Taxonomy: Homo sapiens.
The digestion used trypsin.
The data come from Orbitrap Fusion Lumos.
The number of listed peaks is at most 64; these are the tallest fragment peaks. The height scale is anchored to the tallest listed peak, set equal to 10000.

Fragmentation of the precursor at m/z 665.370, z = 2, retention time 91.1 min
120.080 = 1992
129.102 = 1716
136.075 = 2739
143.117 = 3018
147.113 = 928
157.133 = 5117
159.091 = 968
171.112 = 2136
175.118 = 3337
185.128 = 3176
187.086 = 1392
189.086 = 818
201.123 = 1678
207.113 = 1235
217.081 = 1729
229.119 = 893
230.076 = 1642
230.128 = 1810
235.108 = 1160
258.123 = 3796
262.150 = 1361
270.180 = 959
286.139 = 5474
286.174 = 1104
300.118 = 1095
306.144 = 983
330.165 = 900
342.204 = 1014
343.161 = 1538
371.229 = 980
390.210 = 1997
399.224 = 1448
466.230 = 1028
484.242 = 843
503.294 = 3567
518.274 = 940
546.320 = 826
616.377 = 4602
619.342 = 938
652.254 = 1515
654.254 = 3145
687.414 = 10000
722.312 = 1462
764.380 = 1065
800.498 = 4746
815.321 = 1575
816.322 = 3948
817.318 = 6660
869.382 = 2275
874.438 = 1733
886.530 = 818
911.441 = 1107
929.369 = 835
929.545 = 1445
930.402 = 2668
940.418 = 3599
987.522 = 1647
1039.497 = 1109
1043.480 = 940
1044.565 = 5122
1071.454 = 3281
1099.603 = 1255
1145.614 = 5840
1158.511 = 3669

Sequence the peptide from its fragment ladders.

Precursor m/z 665.370 at 2+ works out to 1328.725 Da neutral mass.

The y-ion series, read from the C-terminus, with a start of 19.018 (water plus a proton):
y1 175.118: +156.100 = R
y2 262.150: +87.032 = S
y3 390.210: +128.060 = Q
y4 503.294: +113.084 = L/I
y5 616.377: +113.083 = L/I
y6 687.414: +71.037 = A
y7 800.498: +113.084 = L/I
y8 929.545: +129.047 = E
y9 1044.565: +115.020 = a mass that would fit D
y10 1145.614: +101.049 = T
From the final y ion to the whole peptide (MH+): 184.12 = a gap consistent with A + L/I

b series, N-terminal end first, starting from the mass of a proton (1.007):
b2 185.128: +184.121 = a gap consistent with A + L/I
b3 286.174: +101.046 = T

Result: [184.121 Da]T[115.020 Da]ELALLQSR, incomplete where a mass is shown. Any L could be I.

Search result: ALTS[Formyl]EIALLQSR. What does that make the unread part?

- AL: calculated 184.121, observed 184.121
- S[Formyl]: calculated 115.027, observed 115.020
The peptide's calculated mass is 1328.730 Da.

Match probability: 0.90
Fragment matches: y1 +R (175.118), y2 +S (262.150), y3 +Q (390.210), y4 +L (503.294), y5 +L (616.377), y6 +A (687.414), y7 +I (800.498), y8 +E (929.545), y9 +S[Formyl] (1044.565), y10 +T (1145.614), b2 +AL (185.128), b3 +T (286.174), a2 (157.133), int LTS[Formyl] (330.165)